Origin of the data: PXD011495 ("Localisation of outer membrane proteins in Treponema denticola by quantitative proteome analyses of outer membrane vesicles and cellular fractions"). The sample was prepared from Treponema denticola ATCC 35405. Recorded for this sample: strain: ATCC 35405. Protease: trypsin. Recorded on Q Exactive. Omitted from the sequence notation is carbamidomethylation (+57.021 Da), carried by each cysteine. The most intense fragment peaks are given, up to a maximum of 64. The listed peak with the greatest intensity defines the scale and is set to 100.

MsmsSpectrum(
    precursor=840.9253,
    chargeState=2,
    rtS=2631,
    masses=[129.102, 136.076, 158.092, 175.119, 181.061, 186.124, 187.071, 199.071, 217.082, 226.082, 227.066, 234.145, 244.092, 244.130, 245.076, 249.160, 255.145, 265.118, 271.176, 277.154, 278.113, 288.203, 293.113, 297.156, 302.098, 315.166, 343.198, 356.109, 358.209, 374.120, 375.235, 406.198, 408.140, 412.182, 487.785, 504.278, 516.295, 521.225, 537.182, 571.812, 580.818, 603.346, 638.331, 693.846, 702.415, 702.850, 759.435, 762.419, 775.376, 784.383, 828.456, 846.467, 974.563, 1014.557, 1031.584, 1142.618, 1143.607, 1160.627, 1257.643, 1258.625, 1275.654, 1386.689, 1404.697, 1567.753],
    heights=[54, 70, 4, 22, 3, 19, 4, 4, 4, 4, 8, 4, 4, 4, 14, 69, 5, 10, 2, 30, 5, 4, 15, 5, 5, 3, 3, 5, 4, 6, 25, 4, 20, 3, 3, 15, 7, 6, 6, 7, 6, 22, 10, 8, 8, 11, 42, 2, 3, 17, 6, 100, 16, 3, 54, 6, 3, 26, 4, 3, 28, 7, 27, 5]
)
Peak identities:
175.119 → y1
288.203 → y2
375.235 → y3
504.278 → y4
603.346 → y5
702.415 → y6
759.435 → y7
846.467 → y8
974.563 → y9
487.785 → y9++
1031.584 → y10
516.295 → y10++
1160.627 → y11
580.818 → y11++
1275.654 → y12
638.331 → y12++
1404.697 → y13
702.850 → y13++
1567.753 → y14
784.383 → y14++
277.154 → b2
406.198 → b3
521.225 → b4
158.092 → y1-NH3
271.176 → y2-NH3
358.209 → y3-NH3
828.456 → y8-H2O
1014.557 → y10-NH3
1142.618 → y11-H2O
1143.607 → y11-NH3
571.812 → y11-H2O++
1257.643 → y12-H2O
1258.625 → y12-NH3
1386.689 → y13-H2O
693.846 → y13-H2O++
775.376 → y14-H2O++
249.160 → a2
186.124 → GK internal
187.071 → EG internal
199.071 → ES-H2O internal
217.082 → ES internal
227.066 → ED-H2O internal
244.130 → SGV internal
245.076 → ED internal
265.118 → YE-CO internal
293.113 → YE internal
297.156 → EGK-H2O internal
302.098 → DEG internal
315.166 → EGK internal
343.198 → SGVV internal
356.109 → EDE-H2O internal
374.120 → EDE internal
408.140 → YED internal
537.182 → YEDE internal
136.076 → immonium Y
Top hit: IYEDEGKSGVVESLR
Posterior probability: 0.99
Also possible: none close
Matched intensity: 91%
Backbone bonds with an ion: 14 of 14
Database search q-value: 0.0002
Protein match: LysM domain protein (TDE_0018, Q73RR7)
Protein positions: 146-160
Residues the ladder does not order: none